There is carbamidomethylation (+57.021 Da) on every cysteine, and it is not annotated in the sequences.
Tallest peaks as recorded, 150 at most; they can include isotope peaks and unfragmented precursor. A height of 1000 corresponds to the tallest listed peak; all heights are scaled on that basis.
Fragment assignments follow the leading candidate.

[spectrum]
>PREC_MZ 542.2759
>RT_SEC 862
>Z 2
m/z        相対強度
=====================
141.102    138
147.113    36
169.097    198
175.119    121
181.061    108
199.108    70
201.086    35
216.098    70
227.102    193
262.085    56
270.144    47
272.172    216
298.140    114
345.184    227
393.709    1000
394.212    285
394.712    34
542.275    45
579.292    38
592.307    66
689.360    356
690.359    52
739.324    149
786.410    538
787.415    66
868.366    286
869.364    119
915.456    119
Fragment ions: 175.119 = y1, 592.307 = y6, 689.360 = y7, 345.184 = y7++, 786.410 = y8, 393.709 = y8++, 915.456 = y9, 169.097 = b2, 298.140 = b3, 141.102 = a2, 270.144 = a3, 542.275 = precursor++, 199.108 = internal PT, 227.102 = internal PE, 394.212 = y8++ M+1, 394.712 = y8++ M+2, 690.359 = y7 M+1, 787.415 = y8 M+1
Leading candidate: APEPPTAASSR, probability 0.99
Mods: none | Monoisotopic mass: 1082.5356 Da | Backbone bonds with an ion: 5 of 10 | Order not shown by the fragments: A1-P2, T6-S10

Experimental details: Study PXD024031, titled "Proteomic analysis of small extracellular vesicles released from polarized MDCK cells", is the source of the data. Sampled organism(s): Canis lupus familiaris. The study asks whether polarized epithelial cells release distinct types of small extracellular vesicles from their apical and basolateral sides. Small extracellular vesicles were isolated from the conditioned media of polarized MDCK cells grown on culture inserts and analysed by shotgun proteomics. The peptides come from proteins digested with trypsin. Acquired on Q Exactive.